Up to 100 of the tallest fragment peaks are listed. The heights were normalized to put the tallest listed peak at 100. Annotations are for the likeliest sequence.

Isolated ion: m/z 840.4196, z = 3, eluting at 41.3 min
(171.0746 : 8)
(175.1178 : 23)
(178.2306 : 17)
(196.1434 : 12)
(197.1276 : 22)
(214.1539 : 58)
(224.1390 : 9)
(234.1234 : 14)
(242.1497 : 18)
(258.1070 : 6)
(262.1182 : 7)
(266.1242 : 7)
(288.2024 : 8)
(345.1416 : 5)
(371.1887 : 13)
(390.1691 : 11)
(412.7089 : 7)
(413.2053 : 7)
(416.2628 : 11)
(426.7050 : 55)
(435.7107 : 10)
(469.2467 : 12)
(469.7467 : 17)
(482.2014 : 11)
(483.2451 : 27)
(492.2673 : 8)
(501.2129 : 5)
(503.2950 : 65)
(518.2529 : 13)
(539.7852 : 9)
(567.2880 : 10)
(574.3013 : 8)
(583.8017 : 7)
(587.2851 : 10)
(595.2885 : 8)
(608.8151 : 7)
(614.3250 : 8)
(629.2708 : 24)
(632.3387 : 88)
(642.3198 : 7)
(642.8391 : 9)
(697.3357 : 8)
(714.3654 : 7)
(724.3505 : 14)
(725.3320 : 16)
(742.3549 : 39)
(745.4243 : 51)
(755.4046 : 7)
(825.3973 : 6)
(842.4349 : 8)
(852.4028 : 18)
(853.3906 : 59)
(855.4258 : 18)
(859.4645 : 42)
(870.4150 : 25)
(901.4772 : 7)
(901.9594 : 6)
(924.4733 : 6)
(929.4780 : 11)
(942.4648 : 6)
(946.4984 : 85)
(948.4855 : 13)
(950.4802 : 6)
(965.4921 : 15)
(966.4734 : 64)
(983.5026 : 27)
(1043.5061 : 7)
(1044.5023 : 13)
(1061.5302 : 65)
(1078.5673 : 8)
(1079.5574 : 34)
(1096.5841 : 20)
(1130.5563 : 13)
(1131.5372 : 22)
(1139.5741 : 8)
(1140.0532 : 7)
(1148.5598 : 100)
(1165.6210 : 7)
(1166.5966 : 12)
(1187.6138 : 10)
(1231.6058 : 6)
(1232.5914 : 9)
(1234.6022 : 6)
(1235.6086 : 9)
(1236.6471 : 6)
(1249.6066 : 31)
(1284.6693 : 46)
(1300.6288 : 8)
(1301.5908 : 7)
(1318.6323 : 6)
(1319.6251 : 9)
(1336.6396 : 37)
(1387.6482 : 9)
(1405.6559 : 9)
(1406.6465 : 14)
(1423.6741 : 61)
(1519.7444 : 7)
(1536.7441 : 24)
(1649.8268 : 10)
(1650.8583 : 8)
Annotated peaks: y1 +R = 175.1178 | y2 +L = 288.2024 | y3 +Q = 416.2628 | y4 +S = 503.2950 | y5 +E = 632.3387 | y6 +L = 745.4243 | y7 +N = 859.4645 | y8 +S = 946.4984 | y9 +D = 1061.5302 | y10 +S = 1148.5598 | y11 +T = 1249.6066 | y12 +S = 1336.6396 | y13 +S = 1423.6741 | y14 +L = 1536.7441 | y15 +I = 1649.8268 | b2 +QI = 242.1497 | b6 = 742.3549 | b7 +Q = 870.4150 | b7^2+ = 435.7107 | b8 +I = 983.5026 | b9 +L = 1096.5841 | y5-H2O = 614.3250 | y7-NH3 = 842.4349 | y8-NH3 = 929.4780 | y9-H2O = 1043.5061 | y9-NH3 = 1044.5023 | y10-H2O = 1130.5563 | y10-NH3 = 1131.5372 | y11-H2O = 1231.6058 | y11-NH3 = 1232.5914 | y12-H2O = 1318.6323 | y13-H2O = 1405.6559 | y13-NH3 = 1406.6465 | b2-H2O = 224.1390 | b5-H2O = 587.2851 | b6-H2O = 724.3505 | b6-NH3 = 725.3320 | b7-H2O = 852.4028 | b7-NH3 = 853.3906 | b7-H2O^2+ = 426.7050 | b8-H2O = 965.4921 | b8-NH3 = 966.4734 | b8-H2O^2+ = 483.2451 | b9-H2O = 1078.5673 | b9-NH3 = 1079.5574 | b9-H2O^2+ = 539.7852 | b10-NH3 = 1166.5966 | b10-NH3^2+ = 583.8017 | a2 = 214.1539 | internal-HQ = 266.1242 | internal-ESQ = 345.1416 | internal-SEHQ = 482.2014 | internal-FSEH = 501.2129 | y12-H2O isotope = 1319.6251
Top hit: QIFSEHQILSSTSDSNLESQLR [confident]
Molecular formula: C106H171N31O40 | Theoretical neutral mass: 2518.2300 Da | Precursor error: +2.8 ppm | Bond coverage: 17 of 21 | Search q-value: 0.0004 | Measured neutral mass: 2518.237 Da | Residues the ladder does not order: Q1-I2, F3-H6

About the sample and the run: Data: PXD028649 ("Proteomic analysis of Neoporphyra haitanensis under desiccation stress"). Sample species: Pyropia haitanensis. Sample conditions: material: thalli; treatment: hydrated (control). The protein sample was treated with trypsin for digestion. Instrument: Orbitrap Fusion Lumos (fragmentation by HCD).